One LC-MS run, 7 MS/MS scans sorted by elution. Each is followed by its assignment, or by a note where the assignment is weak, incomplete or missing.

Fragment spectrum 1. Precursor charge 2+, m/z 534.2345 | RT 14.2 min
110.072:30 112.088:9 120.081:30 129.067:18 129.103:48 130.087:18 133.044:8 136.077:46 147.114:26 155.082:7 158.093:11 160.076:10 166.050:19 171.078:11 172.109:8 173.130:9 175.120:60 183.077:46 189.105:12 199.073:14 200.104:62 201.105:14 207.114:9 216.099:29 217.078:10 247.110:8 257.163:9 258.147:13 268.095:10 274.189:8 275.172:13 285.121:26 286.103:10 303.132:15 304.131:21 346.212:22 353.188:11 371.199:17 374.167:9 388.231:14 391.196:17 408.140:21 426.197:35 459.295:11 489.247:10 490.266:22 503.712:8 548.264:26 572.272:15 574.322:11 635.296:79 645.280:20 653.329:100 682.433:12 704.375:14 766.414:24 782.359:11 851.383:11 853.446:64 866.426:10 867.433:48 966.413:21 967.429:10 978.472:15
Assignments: 175.120 = y1 +R, 274.189 = y2 +V, 388.231 = y3 +N, 548.264 = y4 +C(+57.02), 635.296 = y5 +S, 782.359 = y6 +F, 851.383 = y7 +S(-18.01), 426.197 = y7 2+, 966.413 = y8 +D, 286.103 = b3 +TDS(-18.01), 158.093 = y1-NH3, 257.163 = y2-NH3, 199.073 = b2-H2O, 268.095 = b3-H2O, 304.131 = internal-S(-18.01)FS, 112.088 = Imm-R-NH3, 120.081 = Imm-F, 133.044 = Imm-C(cam)
Likeliest peptide: TDS(-18.01)FSC(+57.02)NVR
Confidence: 75%
Competing matches: TD(-18.01)SFSC(+57.02)NVR, 10%
Localization is not certain.

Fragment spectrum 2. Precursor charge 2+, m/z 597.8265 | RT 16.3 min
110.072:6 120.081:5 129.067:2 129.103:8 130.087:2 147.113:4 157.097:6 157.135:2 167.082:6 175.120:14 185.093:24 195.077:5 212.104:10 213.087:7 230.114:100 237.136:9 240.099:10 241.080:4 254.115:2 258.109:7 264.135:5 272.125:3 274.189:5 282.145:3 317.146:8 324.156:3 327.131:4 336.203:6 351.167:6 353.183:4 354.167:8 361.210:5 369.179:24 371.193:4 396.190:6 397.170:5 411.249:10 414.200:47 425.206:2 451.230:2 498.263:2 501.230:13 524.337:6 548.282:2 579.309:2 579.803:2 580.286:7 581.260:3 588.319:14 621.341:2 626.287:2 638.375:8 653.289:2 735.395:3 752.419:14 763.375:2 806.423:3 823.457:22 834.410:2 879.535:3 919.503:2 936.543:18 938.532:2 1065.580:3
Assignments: 175.120 = y1 +R, 274.189 = y2 +V, 411.249 = y3 +H, 524.337 = y4 +L, 638.375 = y5 +N, 752.419 = y6 +N, 823.457 = y7 +A, 936.543 = y8 +L, 1065.580 = y9 +E, 258.109 = b2 +QE, 371.193 = b3 +L, 735.395 = y6-NH3, 806.423 = y7-NH3, 240.099 = b2-H2O, 241.080 = b2-NH3, 353.183 = b3-H2O, 354.167 = b3-NH3, 425.206 = b4-NH3, 653.289 = b6-NH3, 230.114 = a2, 588.319 = precursor-H2O 2+, 237.136 = internal-HV, 110.072 = Imm-H
Likeliest peptide: QELANNLHVR selected as M+1
Confidence: 99%
Competing matches: none in contention
Chemical formula: C50H84N18O16 | Calculated mass: 1192.6313 Da | Cleavages seen: 9 of 9 | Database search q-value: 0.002 | Protein match: RB1-inducible coiled-coil protein 1 (RB1CC1, Q8TDY2) | Protein positions: 442-451 | Residues whose order the peaks leave open: none

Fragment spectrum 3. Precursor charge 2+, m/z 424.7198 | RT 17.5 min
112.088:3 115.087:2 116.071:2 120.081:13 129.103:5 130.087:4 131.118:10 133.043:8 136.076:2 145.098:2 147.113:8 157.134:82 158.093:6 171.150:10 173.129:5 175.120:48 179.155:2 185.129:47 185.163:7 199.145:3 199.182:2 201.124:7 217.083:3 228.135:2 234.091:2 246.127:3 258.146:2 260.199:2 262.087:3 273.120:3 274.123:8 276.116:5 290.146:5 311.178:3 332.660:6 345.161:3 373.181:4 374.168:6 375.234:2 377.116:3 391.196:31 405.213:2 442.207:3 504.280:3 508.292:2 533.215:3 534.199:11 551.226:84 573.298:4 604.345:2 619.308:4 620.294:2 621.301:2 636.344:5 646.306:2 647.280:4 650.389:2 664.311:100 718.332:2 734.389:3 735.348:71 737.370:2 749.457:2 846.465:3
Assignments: 175.120 = y1 +R, 290.146 = y2 +D, 391.196 = y3 +T, 551.226 = y4 +C(+57.02), 276.116 = y4 2+, 664.311 = y5 +L, 332.660 = y5 2+, 735.348 = y6 +A, 185.129 = b2 +LA, 158.093 = y1-NH3, 273.120 = y2-NH3, 373.181 = y3-H2O, 374.168 = y3-NH3, 533.215 = y4-H2O, 534.199 = y4-NH3, 646.306 = y5-H2O, 647.280 = y5-NH3, 157.134 = a2, 217.083 = internal-TD, 234.091 = internal-C(+57.02)T-CO, 246.127 = internal-LC(+57.02)-CO, 262.087 = internal-C(+57.02)T, 274.123 = internal-LC(+57.02), 345.161 = internal-ALC(+57.02), 377.116 = internal-C(+57.02)TD, 112.088 = Imm-R-NH3, 133.043 = Imm-C(cam)
Likeliest peptide: LALC(+57.02)TDR
Confidence: 99%
Competing matches: none in contention
Chemical formula: C34H61N11O12S | Calculated mass: 847.4222 Da | Cleavages seen: 6 of 6 | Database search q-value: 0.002 | Protein match: Triacylglycerol hydrolase DDHD2 (DDHD2, O94830) | Protein positions: 416-422 | Residues whose order the peaks leave open: none

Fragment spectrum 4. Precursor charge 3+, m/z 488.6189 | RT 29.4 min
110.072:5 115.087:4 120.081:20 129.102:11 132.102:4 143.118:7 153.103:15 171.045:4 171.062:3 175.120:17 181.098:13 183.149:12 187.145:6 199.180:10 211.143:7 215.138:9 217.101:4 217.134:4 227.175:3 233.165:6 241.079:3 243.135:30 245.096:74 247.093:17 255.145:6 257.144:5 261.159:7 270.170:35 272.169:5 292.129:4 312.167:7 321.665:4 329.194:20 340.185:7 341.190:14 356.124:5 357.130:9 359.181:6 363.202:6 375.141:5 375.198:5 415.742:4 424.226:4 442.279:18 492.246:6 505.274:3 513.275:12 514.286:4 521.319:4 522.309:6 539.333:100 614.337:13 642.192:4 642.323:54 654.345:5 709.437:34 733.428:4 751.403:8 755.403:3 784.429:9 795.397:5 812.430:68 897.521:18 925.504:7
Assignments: 175.120 = y1 +R, 272.169 = y2 +P, 329.194 = y3 +G, 442.279 = y4 +L, 539.333 = y5 +P, 270.170 = y5 2+, 709.437 = y7 +GI, 513.275 = b4, 257.144 = b4 2+, 642.323 = b5 +E, 321.665 = b5 2+, 755.403 = b6 +I, 812.430 = b7 +G, 925.504 = b8 +I, 255.145 = y2-NH3, 312.167 = y3-NH3, 522.309 = y5-NH3, 795.397 = b7-NH3, 784.429 = a7, 897.521 = a8, 183.149 = internal-IP-CO, 211.143 = internal-IP, 215.138 = internal-EI-CO, 243.135 = internal-EI
Likeliest peptide: RDLQEIGIPLGPR
Confidence: 99%
Competing matches: none in contention
Chemical formula: C64H110N20O19 | Calculated mass: 1462.8256 Da | Cleavages seen: 9 of 12 | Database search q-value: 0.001 | Protein match: Triacylglycerol hydrolase DDHD2 (DDHD2, O94830) | Protein positions: 422-434 | Residues whose order the peaks leave open: R1-Q4

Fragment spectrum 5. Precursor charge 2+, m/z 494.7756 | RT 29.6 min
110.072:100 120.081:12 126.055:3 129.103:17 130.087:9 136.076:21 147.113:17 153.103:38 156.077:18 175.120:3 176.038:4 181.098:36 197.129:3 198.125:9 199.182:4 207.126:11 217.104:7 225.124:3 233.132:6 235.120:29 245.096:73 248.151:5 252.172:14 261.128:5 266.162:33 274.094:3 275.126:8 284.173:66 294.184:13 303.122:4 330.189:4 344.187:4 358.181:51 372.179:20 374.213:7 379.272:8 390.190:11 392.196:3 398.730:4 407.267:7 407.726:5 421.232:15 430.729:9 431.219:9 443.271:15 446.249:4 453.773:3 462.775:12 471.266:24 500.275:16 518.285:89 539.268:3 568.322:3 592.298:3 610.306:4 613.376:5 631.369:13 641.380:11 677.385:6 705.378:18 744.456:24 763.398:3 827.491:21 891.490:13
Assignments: 147.113 = y1 +K, 284.173 = y2 +H, 421.232 = y3 +H, 518.285 = y4 +P, 631.369 = y5 +I, 744.456 = y6 +L, 891.490 = y7 +M(+15.99), 446.249 = y7 2+, 245.096 = b2 +PM(+15.99), 358.181 = b3 +L, 471.266 = b4 +I, 568.322 = b5 +P, 705.378 = b6 +H, 129.103 = y1-H2O, 130.087 = y1-NH3, 266.162 = y2-H2O, 500.275 = y4-H2O, 827.491 = y7-CH4SO, 181.098 = b2-CH4SO, 294.184 = b3-CH4SO, 407.267 = b4-CH4SO, 641.380 = b6-CH4SO, 344.187 = b6-H2O 2+, 217.104 = a2, 330.189 = a3, 443.271 = a4, 677.385 = a6, 462.775 = precursor-CH4SO 2+, 207.126 = internal-PH-CO, 233.132 = internal-M(+15.99)L-CO, 235.120 = internal-PH, 261.128 = internal-M(+15.99)L, 275.126 = internal-HH, 372.179 = internal-PHH, 374.213 = internal-M(+15.99)LI, 110.072 = Imm-H
Likeliest peptide: PM(+15.99)LIPHHK
Confidence: 99%
Competing matches: none in contention
Chemical formula: C45H73N13O10S | Calculated mass: 987.5324 Da | Cleavages seen: 7 of 7 | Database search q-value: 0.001 | Protein match: Triacylglycerol hydrolase DDHD2 (DDHD2, O94830) | Protein positions: 559-566 | Residues whose order the peaks leave open: none

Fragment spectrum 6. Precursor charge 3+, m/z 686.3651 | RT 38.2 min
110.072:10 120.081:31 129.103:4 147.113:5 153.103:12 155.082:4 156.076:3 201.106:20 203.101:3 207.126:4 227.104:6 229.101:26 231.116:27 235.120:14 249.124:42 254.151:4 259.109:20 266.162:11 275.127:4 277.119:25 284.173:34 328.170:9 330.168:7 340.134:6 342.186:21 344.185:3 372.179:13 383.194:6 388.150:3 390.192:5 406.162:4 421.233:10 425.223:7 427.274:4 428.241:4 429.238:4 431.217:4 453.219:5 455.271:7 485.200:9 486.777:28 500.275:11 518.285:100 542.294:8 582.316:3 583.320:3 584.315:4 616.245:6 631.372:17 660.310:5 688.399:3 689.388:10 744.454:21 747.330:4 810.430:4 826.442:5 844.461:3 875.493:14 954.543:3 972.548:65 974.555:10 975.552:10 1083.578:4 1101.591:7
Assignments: 147.113 = y1 +K, 284.173 = y2 +H, 421.233 = y3 +H, 518.285 = y4 +P, 631.372 = y5 +I, 744.454 = y6 +L, 875.493 = y7 +M, 972.548 = y8 +P, 486.777 = y8 2+, 1101.591 = y9 +E, 229.101 = b2 +PM, 328.170 = b3 +V, 129.103 = y1-H2O, 266.162 = y2-H2O, 500.275 = y4-H2O, 1083.578 = y9-H2O, 542.294 = y9-H2O 2+, 201.106 = a2, 155.082 = internal-PG, 207.126 = internal-PH-CO, 227.104 = internal-EP, 231.116 = internal-MV, 235.120 = internal-PH, 249.124 = internal-EF-CO, 254.151 = internal-VPG, 259.109 = internal-EF-H2O, 275.127 = internal-HH, 277.119 = internal-EF, 342.186 = internal-PML, 372.179 = internal-PHH, 383.194 = internal-PGVE, 388.150 = internal-EFE-H2O, 406.162 = internal-EFE, 455.271 = internal-PMLI, 110.072 = Imm-H, 120.081 = Imm-F
Likeliest peptide: PMVVPGVEFEPMLIPHHK
Confidence: 98%
Competing matches: none in contention
Chemical formula: C96H149N23O23S2 | Calculated mass: 2056.0638 Da | Cleavages seen: 11 of 17 | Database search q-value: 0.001 | Protein match: Triacylglycerol hydrolase DDHD2 (DDHD2, O94830) | Protein positions: 549-566 | Residues whose order the peaks leave open: P1-M2, V4-F9

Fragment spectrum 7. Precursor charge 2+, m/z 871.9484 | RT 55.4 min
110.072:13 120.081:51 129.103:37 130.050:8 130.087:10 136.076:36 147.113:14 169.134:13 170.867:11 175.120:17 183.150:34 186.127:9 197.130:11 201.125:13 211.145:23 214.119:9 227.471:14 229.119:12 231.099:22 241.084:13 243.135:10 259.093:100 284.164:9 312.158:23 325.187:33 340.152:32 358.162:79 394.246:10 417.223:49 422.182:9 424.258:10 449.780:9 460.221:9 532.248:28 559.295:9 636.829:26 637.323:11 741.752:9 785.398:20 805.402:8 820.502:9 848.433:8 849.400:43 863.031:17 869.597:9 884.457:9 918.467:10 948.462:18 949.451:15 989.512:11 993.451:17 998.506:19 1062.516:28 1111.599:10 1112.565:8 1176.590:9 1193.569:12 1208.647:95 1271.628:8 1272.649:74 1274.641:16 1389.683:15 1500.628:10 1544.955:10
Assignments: 175.120 = y1 +R, 417.223 = y4 +GGQ, 532.248 = y5 +N(+0.98), 849.400 = y8 +GM(+15.99)L, 948.462 = y9 +V, 1062.516 = y10 +N, 1272.649 = y12 +PI, 636.829 = y12 2+, 259.093 = b2 +EE, 358.162 = b3 +V, 785.398 = y8-CH4SO, 998.506 = y10-CH4SO, 1111.599 = y11-CH4SO, 1208.647 = y12-CH4SO, 241.084 = b2-H2O, 340.152 = b3-H2O, 231.099 = a2, 325.187 = internal-PIN, 424.258 = internal-PINV
Likeliest peptide: EEVLPINVGM(+15.99)LN(+0.98)GGQR
Confidence: 99%
Competing matches: none in contention
Chemical formula: C73H123N21O26S | Calculated mass: 1741.8669 Da | Cleavages seen: 9 of 15 | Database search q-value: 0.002 | Protein match: Triacylglycerol hydrolase DDHD2 (DDHD2, O94830) | Protein positions: 643-658 | Residues whose order the peaks leave open: P5-I6, G9-L11, G13-Q15

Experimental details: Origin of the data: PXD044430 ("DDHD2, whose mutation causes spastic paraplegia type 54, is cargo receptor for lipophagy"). The origin of the sample is Homo sapiens. The study sought to define the protein interaction partners of DDHD2, whose mutation causes spastic paraplegia type 54. FLAG-tagged DDHD2 was transiently expressed in 293T cells treated with oleic acid, immunoprecipitated with anti-FLAG beads, and the co-purified proteins were identified by mass spectrometry. Proteins were digested with trypsin. Acquisition details: instrument Orbitrap Fusion Lumos, fragmentation HCD.